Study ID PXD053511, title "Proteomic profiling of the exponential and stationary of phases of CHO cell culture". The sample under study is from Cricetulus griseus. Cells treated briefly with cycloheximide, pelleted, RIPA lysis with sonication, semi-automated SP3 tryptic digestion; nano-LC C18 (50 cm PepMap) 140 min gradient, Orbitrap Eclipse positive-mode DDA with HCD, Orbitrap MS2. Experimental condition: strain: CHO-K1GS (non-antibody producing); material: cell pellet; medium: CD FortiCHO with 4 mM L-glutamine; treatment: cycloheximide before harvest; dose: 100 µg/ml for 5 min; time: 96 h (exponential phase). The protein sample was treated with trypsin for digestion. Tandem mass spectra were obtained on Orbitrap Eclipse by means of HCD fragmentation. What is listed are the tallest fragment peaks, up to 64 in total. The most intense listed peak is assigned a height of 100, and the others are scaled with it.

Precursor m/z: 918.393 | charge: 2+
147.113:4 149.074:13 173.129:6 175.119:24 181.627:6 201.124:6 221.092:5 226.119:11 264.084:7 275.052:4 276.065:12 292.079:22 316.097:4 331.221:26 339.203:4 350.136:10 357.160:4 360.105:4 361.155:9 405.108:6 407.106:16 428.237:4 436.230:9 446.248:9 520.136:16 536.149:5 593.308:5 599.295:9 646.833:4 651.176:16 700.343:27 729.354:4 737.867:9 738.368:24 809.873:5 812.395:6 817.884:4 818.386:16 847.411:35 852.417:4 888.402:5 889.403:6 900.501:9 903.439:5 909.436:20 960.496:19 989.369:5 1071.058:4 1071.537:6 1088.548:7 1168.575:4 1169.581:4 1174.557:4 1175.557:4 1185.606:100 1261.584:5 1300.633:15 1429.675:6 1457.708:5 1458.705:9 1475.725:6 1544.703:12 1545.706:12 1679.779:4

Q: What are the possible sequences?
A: MC[Carbamidomethyl]DEDPQLFTYNFR [secure]

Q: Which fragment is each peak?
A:
y1	175.12
internal PQ	226.12
a2	264.08
internal C[Carbamidomethyl]D	276.07
b2	292.08
internal PQL	339.20
internal DED	360.11
internal C[Carbamidomethyl]DE	405.11
b3	407.11
y3	436.23
internal C[Carbamidomethyl]DED	520.14
b4	536.15
y9(2+)	593.31
y4	599.30
b5	651.18
y5	700.34
y6	847.41
y7	960.50
b8	989.37
y8-NH3	1071.54
y8	1088.55
y9-NH3	1168.58
y9-NH3 iso1	1169.58
y9	1185.61
y10	1300.63
y11	1429.68
y12	1544.70
y12 iso1	1545.71

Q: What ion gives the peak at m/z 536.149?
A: The signal at m/z 536.149 corresponds to b4, namely the first 4 residues (MCDE), charge 1+.